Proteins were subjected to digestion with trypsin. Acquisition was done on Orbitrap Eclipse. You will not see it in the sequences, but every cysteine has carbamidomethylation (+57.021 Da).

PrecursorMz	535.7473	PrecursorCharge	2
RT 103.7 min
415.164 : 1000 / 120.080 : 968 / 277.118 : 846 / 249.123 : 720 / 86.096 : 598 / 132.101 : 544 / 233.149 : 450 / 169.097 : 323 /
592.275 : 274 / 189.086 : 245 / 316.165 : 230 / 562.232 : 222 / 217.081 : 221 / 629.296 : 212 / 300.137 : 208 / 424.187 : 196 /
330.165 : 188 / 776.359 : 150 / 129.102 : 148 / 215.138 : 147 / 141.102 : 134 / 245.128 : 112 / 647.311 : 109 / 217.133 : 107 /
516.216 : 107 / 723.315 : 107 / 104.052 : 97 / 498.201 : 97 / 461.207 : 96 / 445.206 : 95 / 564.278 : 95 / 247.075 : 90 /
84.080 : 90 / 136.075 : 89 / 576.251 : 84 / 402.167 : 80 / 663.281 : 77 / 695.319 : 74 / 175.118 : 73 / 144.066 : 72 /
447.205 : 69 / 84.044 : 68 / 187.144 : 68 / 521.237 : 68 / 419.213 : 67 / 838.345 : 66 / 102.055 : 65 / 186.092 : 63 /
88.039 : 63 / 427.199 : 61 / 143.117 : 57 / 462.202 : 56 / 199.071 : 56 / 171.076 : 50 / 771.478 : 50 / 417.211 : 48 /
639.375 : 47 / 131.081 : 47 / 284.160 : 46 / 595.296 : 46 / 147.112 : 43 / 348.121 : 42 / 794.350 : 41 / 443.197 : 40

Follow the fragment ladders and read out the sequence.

With a charge of 2+, the precursor at m/z 535.7473 amounts to 1069.480 Da as a neutral molecule.

Here is the y series, read from the C-terminus and starting from water plus a proton (19.018):
y1 132.101: +113.083 = L/I
y2 233.149: +101.048 = T
y? 647.311: +414.162 = an unread stretch
MH+ exceeds the last y ion by 423.18, corresponding to an unread stretch

b series, reading in from the N-terminus, initial value a proton (1.007):
b2 277.118: +276.111 = a gap that fits E + F (order open)
b3 424.187: +147.069 = F
b4 521.237: +97.050 = P
b5 592.275: +71.038 = A
b6 723.315: +131.040 = M
b7 838.345: +115.030 = D
Last b ion to whole peptide (MH+, less water): 214.13 = a gap that fits L/I + T (order open)

Together the steps give (276.111 Da)FPAMDTL, with each open stretch written as its mass. Each L may be isoleucine.

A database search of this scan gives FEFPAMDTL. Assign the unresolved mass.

Gap 276.111 -> FE (276.111)
The peptide's calculated mass is 1069.479 Da.

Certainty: 99%
Interpreted peaks: 132.101 -> y1 +L, 233.149 -> y2 +T, 647.311 -> y6, 277.118 -> b2 +FE, 424.187 -> b3 +F, 521.237 -> b4 +P, 592.275 -> b5 +A, 723.315 -> b6 +M, 838.345 -> b7 +D, 215.138 -> y2-H2O, 330.165 -> y3-H2O, 461.207 -> y4-H2O, 629.296 -> y6-H2O, 776.359 -> y7-H2O, 249.123 -> a2, 564.278 -> a5, 695.319 -> a6, 141.102 -> int PA-CO, 169.097 -> int PA, 189.086 -> int DT-CO, 199.071 -> int DT-H2O, 217.081 -> int DT, 217.133 -> int FP-CO, 245.128 -> int FP, 247.075 -> int MD, 300.137 -> int PAM, 316.165 -> int FPA, 348.121 -> int MDT, 415.164 -> int PAMD, 445.206 -> int EFPA, 447.205 -> int FPAM, 84.044 -> imm E-H2O, 86.096 -> imm L/I, 88.039 -> imm D, 102.055 -> imm E, 104.052 -> imm M, 120.080 -> imm F